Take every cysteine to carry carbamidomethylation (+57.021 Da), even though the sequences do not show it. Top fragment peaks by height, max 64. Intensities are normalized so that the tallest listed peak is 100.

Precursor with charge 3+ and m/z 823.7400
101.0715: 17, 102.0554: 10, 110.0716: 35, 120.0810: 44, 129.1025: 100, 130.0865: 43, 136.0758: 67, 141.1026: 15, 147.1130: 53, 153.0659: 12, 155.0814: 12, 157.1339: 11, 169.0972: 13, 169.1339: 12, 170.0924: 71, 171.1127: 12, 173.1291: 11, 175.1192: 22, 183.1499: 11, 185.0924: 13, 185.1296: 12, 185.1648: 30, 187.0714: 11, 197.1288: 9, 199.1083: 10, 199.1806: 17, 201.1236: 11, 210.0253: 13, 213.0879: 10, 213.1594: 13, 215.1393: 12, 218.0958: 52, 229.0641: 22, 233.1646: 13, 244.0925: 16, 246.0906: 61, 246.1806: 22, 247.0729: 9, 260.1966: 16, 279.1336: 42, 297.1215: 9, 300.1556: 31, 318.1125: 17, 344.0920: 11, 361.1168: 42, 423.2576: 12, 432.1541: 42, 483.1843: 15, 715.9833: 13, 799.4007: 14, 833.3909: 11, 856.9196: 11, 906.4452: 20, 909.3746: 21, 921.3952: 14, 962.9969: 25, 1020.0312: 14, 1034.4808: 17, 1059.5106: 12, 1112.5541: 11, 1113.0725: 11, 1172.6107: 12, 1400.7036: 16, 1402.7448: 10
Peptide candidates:
* NMDAIIVDSEKTGRDCIQYIK, probability 99%
Modified residues: only the fixed ones
Chemical formula: C104H173N29O36S2
Theoretical neutral mass: 2468.2039 Da
Precursor error: -2.3 ppm
Share of listed intensity explained: 49%
Bond coverage: 10 of 20
Source protein: Structural maintenance of chromosomes protein 1A (SMC1A, Q14683)
Position in protein: 541-561
Protein's organism: Homo sapiens
Neutral mass: 2468.198 Da
Identified fragments:
- 129.1025: y1-H2O
- 136.0758: Imm-Y
- 246.0906: b2
- 147.1130: y1
- 218.0958: a2
- 130.0865: y1-NH3
- 432.1541: b4
- 361.1168: b3
- 300.1556: internal DAI
- 962.9969: y16^2
- 229.0641: b2-NH3
- 906.4452: y15^2
- 101.0715: Imm-Q
- 318.1125: internal MDA
- 260.1966: y2
- 799.4007: y13^2
- 423.2576: y3
- 1112.5541: y19^2
- 344.0920: b3-NH3
- 856.9196: y14^2
- 102.0554: Imm-E

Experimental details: Material from Homo sapiens was analysed. Experimental condition: material: peripheral blood mononuclear cells; treatment: untreated control; extract: nuclear proteins; method: Q Exactive LC-MS/MS. Digested with trypsin. Dissociation method: HCD.